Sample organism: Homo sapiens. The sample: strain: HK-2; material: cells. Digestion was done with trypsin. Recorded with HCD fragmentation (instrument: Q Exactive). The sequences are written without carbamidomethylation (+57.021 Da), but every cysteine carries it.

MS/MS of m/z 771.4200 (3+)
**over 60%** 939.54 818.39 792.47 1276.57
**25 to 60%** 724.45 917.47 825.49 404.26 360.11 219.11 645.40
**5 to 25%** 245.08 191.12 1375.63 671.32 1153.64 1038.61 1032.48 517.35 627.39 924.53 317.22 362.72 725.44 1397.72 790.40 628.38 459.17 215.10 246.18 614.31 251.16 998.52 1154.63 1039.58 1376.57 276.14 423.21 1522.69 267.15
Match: AFVFDVIHEGCLVTPPELLR [0.60]
Measured neutral mass: 2311.238 Da
Fragment assignments:
| m/z | ion |
|---|---|
| 627.39 | y5 |
| 724.45 | y6 |
| 362.72 | y6^2 |
| 825.49 | y7 |
| 219.11 | b2 |
| 191.12 | a2 |